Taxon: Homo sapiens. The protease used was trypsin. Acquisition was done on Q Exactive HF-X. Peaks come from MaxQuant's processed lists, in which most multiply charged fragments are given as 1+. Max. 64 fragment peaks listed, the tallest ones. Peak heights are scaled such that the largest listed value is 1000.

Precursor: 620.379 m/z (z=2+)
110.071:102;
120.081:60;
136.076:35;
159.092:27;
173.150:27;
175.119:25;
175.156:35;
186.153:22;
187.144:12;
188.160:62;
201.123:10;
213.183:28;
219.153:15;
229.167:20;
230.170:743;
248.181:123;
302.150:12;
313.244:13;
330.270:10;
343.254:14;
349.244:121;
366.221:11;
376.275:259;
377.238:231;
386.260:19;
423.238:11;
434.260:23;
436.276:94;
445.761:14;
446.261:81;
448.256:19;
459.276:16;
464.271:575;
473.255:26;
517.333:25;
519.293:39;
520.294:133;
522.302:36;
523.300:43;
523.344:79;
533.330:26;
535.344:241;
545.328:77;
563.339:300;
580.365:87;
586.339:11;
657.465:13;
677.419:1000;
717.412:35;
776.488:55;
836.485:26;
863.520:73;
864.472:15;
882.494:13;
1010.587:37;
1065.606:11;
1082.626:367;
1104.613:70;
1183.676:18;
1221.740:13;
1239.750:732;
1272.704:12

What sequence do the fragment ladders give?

Precursor m/z 620.379 at 2+ works out to 1238.743 Da neutral mass.

With water plus a proton (19.018) as the starting point, the y ladder from the C-terminus reads:
y1 376.275: +357.257 = K(+229.16)
y2 523.344: +147.069 = F
y3 580.365: +57.021 = G
y4 677.419: +97.054 = P
y5 776.488: +99.069 = V
y6 863.520: +87.032 = S
Remainder from the last y ion to MH+: 376.23 = F with the terminal +229.16

b series, N-terminal residue first, counted from a proton (1.007):
b1 377.238: +376.231 = F with the terminal +229.16
b2 464.271: +87.033 = S
b3 563.339: +99.068 = V
b5 717.412: +154.073 = maybe G + P; order not shown
From the last b ion to the whole peptide (MH+, less water): 504.33 = maybe F + K(+229.16); order not shown

The peptide [TMT6plex]-FSVPGFK[TMT6plex] is the match, with a theoretical mass of 1238.743 Da.

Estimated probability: 99%
Fragment assignments:
120.081 imm(F)
230.170 tag ion
302.150 int PGF
349.244 a1
376.275 y1
377.238 b1
436.276 a2
446.261 b2-18
464.271 b2
523.344 y2
535.344 a3
545.328 b3-18
563.339 b3
580.365 y3
677.419 y4
717.412 b5
776.488 y5
863.520 y6
1239.750 prec